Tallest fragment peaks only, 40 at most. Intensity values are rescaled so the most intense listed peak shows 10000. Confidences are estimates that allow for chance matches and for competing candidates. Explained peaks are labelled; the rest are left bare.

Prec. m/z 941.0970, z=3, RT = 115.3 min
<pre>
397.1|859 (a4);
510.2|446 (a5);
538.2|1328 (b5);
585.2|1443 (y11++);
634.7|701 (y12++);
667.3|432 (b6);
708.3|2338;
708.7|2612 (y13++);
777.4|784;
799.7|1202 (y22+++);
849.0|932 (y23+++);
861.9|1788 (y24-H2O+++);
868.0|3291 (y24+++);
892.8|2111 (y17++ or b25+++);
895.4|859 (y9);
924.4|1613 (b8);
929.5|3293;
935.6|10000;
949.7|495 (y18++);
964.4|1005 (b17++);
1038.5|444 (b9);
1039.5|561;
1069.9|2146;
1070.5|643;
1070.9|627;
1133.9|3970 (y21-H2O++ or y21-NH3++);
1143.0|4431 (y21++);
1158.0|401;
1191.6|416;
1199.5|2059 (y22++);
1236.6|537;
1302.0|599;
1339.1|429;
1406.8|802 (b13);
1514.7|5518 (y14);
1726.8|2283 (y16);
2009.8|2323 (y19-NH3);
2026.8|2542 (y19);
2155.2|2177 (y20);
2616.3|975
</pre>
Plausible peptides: {"GYGFIEQENGPDVFVHHSGIEGTGFK": "good, 90%"}
Mods: none | Chemical formula: C128H181N33O40 | Monoisotopic mass: 2820.3144 Da | Precursor error: -16.0 ppm | Intensity explained: 67% | Bonds covered: 14 of 25 | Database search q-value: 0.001 | Protein: CspA3: major cold shock protein (cspA3, K0NGN5) | Species: Desulfobacula toluolica | Neutral mass: 2820.269 Da

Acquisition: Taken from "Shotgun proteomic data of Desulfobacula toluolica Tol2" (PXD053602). The sample originates from Desulfobacula toluolica Tol2. The study compares proteomes of the sulfate-reducing bacterium Desulfobacula toluolica Tol2 grown on different organic substrates, as part of a comparative proteogenomic analysis of six Desulfobacteraceae members. Soluble proteins were analysed by gel-free shotgun proteomics for each substrate condition. Sample conditions: strain: Tol2; material: cells. The sample was digested using trypsin. Note that the instrument was Bruker Daltonics amaZon series. Fragment m/z values are accurate only to about 0.5.